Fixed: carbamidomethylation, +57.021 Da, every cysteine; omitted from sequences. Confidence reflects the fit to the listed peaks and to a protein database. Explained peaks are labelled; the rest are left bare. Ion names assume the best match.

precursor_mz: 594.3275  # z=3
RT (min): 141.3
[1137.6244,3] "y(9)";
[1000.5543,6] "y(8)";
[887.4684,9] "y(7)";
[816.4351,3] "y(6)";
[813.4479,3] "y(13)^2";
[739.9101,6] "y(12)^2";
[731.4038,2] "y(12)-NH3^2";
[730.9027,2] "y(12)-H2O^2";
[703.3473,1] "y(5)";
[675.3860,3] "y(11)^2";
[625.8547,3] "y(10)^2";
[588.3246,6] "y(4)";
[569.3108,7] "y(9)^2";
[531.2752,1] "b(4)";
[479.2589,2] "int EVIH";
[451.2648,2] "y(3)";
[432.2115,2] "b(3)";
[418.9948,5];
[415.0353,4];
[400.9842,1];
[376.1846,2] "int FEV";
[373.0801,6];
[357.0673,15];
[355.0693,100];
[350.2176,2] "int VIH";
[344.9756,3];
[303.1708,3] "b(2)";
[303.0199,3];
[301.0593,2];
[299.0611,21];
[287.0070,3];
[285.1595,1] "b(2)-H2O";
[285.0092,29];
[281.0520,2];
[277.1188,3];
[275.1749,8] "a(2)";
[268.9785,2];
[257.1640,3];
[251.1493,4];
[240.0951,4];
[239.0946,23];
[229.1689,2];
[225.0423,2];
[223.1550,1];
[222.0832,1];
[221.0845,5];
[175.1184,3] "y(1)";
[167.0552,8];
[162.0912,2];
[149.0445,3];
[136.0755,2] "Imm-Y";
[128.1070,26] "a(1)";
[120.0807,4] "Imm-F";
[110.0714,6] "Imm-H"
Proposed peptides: {"[+42.0106]-LFEVIHLALDHYLR": "85%"}
Mods: acetylation on the N-terminus | Error: -3.7 ppm | Backbone bonds with an ion: 12 of 13 | From protein: URB2 ribosome biogenesis 2 homolog (S. cerevisiae) (Urb2, E9Q7L1) | Position in protein: 169-182 | Organism: Mus musculus | Measured neutral mass: 1779.961 Da | Order not shown by the fragments: Y12-L13

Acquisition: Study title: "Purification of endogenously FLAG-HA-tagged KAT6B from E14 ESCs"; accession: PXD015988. The biological material was derived from Mus musculus. Sample details: strain: E14 embryonic stem cells; material: nuclear extract; genotype: endogenous N-terminal FLAG-HA-tagged Kat6b; treatment: FLAG affinity purification, bait KAT6B; extract: anti-FLAG pull-down eluate, in-gel trypsin digest. Cleavage enzyme: trypsin. The peptide ions were fragmented by HCD; the mass spectrometer was Orbitrap Fusion Lumos.